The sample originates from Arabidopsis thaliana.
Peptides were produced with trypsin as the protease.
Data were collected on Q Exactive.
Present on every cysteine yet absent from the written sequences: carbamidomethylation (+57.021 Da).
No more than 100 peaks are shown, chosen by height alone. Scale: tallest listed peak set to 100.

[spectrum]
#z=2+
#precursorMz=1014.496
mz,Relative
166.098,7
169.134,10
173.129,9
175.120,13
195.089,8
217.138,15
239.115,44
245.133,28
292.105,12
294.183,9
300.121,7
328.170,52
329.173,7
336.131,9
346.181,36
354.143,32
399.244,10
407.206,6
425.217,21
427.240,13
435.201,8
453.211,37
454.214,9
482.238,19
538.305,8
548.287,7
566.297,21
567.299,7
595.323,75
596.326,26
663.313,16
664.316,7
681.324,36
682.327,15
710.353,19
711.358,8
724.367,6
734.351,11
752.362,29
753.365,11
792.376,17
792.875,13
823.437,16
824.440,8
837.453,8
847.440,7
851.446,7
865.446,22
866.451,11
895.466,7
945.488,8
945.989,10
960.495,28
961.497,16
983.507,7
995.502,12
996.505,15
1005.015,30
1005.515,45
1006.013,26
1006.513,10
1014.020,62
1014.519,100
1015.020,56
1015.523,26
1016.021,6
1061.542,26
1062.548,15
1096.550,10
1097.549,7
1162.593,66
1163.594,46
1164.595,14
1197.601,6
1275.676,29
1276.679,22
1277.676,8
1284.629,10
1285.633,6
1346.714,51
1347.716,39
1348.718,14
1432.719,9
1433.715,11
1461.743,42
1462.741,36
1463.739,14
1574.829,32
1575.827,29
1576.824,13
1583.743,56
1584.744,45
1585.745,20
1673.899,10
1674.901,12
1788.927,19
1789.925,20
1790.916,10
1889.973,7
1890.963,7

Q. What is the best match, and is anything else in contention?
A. {"LMTVPSDSTTGSSGNWLFK": "near certain"}

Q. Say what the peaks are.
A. 294.18: y2; 851.45: y7; 995.50: y9; 1096.55: y10; 1197.60: y11; 1284.63: y12; 1583.74: y15; 792.38: y15++; 245.13: b2; 346.18: b3; 328.17: b3-H2O; 427.24: b4-H2O; 217.14: a2; 300.12: PSD internal; 329.17: b3-H2O isotope; 792.88: y15++ isotope; 1097.55: y10 isotope; 1285.63: y12 isotope; 1584.74: y15 isotope; 1585.75: y15 2nd isotope

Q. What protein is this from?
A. 26S proteasome non-ATPase regulatory subunit 2 homolog A (RPN1A, Q9SIV2), residues 388 to 406.